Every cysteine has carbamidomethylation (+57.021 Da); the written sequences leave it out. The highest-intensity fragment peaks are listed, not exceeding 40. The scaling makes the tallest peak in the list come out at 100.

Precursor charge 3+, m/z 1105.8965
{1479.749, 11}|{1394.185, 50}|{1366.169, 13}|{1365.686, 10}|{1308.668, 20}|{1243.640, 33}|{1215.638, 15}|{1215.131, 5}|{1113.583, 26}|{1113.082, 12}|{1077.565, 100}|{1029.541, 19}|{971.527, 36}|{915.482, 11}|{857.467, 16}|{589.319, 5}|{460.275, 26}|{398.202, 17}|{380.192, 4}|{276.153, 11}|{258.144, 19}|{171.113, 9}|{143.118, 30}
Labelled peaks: 276.153: y2 +EK, 460.275: y4 +AI, 589.319: y5 +E, 857.467: y15++, 971.527: y17++ +LD, 1077.565: y19++ +PN(deam), 1113.082: y20++ +A, 1215.131: y22++ +GF, 1243.640: y23++ +G, 1365.686: y25++ +DE, 1394.185: y26++ +G, 171.113: b2 +GL, 258.144: b3 +S, 398.202: b5-H2O, 143.118: a2, 1113.583: y20++ 13C
Peptide: GLSTGLGDEGGFAPN(deam)LDSNREALELIVEAIEK (85%)
Modifications: deamidation on N15
Mass error: +4.8 ppm
Matched intensity: 81%
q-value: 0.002

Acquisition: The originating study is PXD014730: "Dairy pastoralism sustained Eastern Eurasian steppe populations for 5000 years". Experimental condition: organism: Homo sapiens (ancient); material: dental calculus; extract: demineralized, SP3 protein extraction. The peptides result from digestion with trypsin. The instrument was Q Exactive.